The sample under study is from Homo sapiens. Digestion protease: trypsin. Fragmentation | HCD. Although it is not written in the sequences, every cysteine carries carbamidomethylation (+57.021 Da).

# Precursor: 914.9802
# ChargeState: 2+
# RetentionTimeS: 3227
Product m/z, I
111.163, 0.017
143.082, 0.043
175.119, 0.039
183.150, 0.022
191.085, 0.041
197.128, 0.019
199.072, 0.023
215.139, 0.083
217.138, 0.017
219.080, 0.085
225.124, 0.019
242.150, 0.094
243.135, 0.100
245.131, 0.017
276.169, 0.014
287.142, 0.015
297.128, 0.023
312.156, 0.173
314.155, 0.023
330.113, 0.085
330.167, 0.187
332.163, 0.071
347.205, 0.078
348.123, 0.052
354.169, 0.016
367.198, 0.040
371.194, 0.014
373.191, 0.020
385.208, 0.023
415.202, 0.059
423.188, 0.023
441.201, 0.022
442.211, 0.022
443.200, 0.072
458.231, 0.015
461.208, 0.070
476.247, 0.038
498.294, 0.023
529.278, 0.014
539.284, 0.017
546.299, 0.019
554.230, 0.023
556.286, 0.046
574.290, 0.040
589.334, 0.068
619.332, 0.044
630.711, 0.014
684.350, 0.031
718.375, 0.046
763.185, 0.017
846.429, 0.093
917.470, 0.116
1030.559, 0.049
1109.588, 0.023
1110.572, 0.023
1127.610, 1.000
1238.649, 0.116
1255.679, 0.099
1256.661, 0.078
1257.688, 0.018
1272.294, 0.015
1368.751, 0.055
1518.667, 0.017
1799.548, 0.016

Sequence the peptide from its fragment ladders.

The precursor is at m/z 914.9802, its charge is 2+, and its neutral mass is 1827.946 Da.

The y series goes from the C-terminus, and its starting value is water plus a proton (19.018):
y1 175.119: +156.101 = R
y2 276.169: +101.050 = T
y3 347.205: +71.036 = A
y4 476.247: +129.042 = E
y5 589.334: +113.087 = L/I
y6 718.375: +129.041 = E
y7 846.429: +128.054 = Q
y8 917.470: +71.041 = A
y9 1030.559: +113.089 = L/I
y10 1127.610: +97.051 = P
y11 1255.679: +128.069 = Q
y12 1368.751: +113.072 = L/I
Last y -> MH+ (whole peptide): 460.20 = a gap, left open

b series, N-terminal end first, starting from the mass of a proton (1.007):
b2 243.135: +242.128 = maybe E + L/I, or K + N; order not shown
b3 330.167: +87.032 = S
b4 461.208: +131.041 = M
b5 574.290: +113.082 = L/I

Result: <242.128>SMLQPLAQELEATR, incomplete where a mass is shown. L is written for L/I.

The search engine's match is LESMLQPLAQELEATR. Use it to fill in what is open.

242.128 = LE (calculated 242.127)
The peptide's calculated mass is 1827.940 Da.

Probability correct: 0.99
Matched peaks:
ion	m/z
y1+	175.12
int SM-CO	191.09
a2+	215.14
int ML-CO	217.14
int SM	219.08
b2-H2O+	225.12
int LQ	242.15
b2+	243.14
int ML	245.13
y2+	276.17
b3-H2O+	312.16
int SML-H2O	314.16
int ESM-H2O	330.11
b3+	330.17
int SML	332.16
y3+	347.21
int ESM	348.12
int QEL	371.19
int MLQ	373.19
b4-H2O+	443.20
b4+	461.21
y4+	476.25
int PLAQE	539.28
a5+	546.30
b5-H2O+	556.29
b5+	574.29
y5+	589.33
y11-H2O++	619.33
y6+	718.38
y7+	846.43
y8+	917.47
y9+	1030.56
y10-H2O+	1109.59
y10-NH3+	1110.57
y10+	1127.61
y11-NH3+	1238.65
y11+	1255.68
y12+	1368.75